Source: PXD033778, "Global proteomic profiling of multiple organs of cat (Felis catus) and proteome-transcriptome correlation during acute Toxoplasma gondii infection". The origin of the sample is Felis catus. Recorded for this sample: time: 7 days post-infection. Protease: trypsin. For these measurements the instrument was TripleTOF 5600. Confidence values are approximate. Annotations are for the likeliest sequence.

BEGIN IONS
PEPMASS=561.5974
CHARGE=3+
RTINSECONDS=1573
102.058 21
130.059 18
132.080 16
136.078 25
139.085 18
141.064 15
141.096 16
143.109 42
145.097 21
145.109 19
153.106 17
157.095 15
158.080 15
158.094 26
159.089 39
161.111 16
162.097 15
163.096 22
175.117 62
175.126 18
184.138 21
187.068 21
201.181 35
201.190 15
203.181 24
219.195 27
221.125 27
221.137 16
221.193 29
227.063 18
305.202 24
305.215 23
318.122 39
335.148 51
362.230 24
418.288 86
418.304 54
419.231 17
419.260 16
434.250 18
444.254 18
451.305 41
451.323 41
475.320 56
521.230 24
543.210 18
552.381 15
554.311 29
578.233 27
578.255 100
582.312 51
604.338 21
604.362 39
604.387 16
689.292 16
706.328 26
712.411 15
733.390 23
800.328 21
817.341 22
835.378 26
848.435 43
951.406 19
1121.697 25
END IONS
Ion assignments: 175.117: y1 +R | 335.148: y2 +C[Carbamidomethyl] | 521.230: y3 +W | 578.255: y4 +G | 418.304: b1 +[iTRAQ8plex]-L | 475.320: b2 +G | 604.362: b3 +E | 733.390: b4 +E | 848.435: b5 +D | 158.094: y1-NH3 | 318.122: y2-NH3 | 689.292: y5-NH3 | 817.341: y6-H2O | 159.089: W immonium | 305.215: intact tag
Interpretation: [iTRAQ8plex]-LGEEDEQGWC[Carbamidomethyl]R
Confidence in the match: very strong
Bond coverage: 9 of 10
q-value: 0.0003
Protein match: Protein kinase C and casein kinase substrate in neurons protein 1 (PACSIN1, A0ABI8A013)
Measured neutral mass: 1681.770 Da
Stretches of unproven order: E6-Q7